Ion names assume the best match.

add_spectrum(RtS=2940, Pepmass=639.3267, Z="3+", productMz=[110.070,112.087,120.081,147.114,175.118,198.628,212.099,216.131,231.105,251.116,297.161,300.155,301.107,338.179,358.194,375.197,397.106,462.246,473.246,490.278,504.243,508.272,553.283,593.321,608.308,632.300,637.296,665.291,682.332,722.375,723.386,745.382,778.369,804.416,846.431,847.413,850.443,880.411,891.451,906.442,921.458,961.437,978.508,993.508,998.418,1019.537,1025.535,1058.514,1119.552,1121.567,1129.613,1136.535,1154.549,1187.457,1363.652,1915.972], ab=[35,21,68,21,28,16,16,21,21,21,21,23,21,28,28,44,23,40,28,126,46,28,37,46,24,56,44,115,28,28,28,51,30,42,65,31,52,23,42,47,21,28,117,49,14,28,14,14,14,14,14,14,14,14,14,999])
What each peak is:
- 112.087: Imm-R-NH3
- 120.081: Imm-F
- 175.118: y1
- 251.116: b2-NH3
- 375.197: y3
- 462.246: b7++
- 504.243: y4
- 553.283: b4
- 632.300: y5
- 665.291: b5-NH3
- 682.332: b5
- 745.382: y6
- 778.369: b6-NH3
- 846.431: y7
- 906.442: b7-NH3
- 993.508: y8
- 1121.567: y9
- 1154.549: b9-NH3
- 1915.972: prec
Possible peptides:
1. [Gln->pyro-Glu]-QRREELQFTLQEAER - 99%
Modifications: cyclisation to pyroglutamate on the N-terminus; Monoisotopic mass: 1914.9548 Da; Mass error: +1.8 ppm; Matched intensity: 61%; Backbone bonds with an ion: 10 of 14; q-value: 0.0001; Observed mass: 1914.958 Da

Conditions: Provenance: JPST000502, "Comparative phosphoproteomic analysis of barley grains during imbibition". Sample details: organism: Hordeum vulgare; strain: Golden Promise; material: embryo; extract: phosphopeptide enrichment (HAMMOC, titania). The protein sample was treated with trypsin for digestion. Analysis was carried out on TripleTOF 5600.